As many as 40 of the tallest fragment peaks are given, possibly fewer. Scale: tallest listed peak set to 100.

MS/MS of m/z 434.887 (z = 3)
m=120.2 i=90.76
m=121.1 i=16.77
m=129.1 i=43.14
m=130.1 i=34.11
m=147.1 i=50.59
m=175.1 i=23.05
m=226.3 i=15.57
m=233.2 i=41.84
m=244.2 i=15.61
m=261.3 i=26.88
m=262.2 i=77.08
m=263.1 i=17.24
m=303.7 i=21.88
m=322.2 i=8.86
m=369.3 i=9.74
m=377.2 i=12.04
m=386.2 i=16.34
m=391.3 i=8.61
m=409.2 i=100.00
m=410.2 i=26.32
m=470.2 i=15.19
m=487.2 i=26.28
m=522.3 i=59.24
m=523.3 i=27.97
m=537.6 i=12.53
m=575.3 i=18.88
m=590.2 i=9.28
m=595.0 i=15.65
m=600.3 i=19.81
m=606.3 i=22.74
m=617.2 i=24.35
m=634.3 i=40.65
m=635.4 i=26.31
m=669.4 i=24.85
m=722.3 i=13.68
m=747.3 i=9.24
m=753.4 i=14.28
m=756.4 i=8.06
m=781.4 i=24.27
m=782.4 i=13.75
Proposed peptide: NDRTFFLFDK [99%]
Modified residues: none | Formula: C61H87N15O17 | Theoretical neutral mass: 1301.6404 Da | Cleavages seen: 9 of 9 | Protein match: Pleckstrin homology domain-containing family G member 3 (Plekhg3, Q4VAC9) | Location: 316-325 | Species: Mus musculus | Observed mass: 1301.639 Da | Stretches of unproven order: none
Labelled peaks:
| m/z | ion |
|---|---|
| 147.1 | y1 |
| 262.2 | y2 |
| 409.2 | y3 |
| 522.3 | y4 |
| 669.4 | y5 |
| 537.6 | y8^2+ |
| 595.0 | y9^2+ |
| 386.2 | b3 |
| 487.2 | b4 |
| 634.3 | b5 |
| 781.4 | b6 |
| 129.1 | y1-H2O |
| 470.2 | b4-NH3 |
| 244.2 | y2-H2O or b4^2+ |
| 391.3 | b6^2+ or y3-H2O |
| 120.2 | immonium F |
| 410.2 | y3 iso1 |
| 523.3 | y4 iso1 |
| 782.4 | b6 iso1 |

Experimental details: The specimen is from Mus musculus. Sample details: strain: TX1072 female embryonic stem cell line or derived clone; material: embryonic stem cell nuclear extract; extract: anti-FLAG immunoprecipitation, on-bead digest. Digestion: trypsin. MS instrument: Orbitrap Fusion | fragmentation: HCD. Low-resolution MS/MS; allow 0.5 m/z on fragment masses.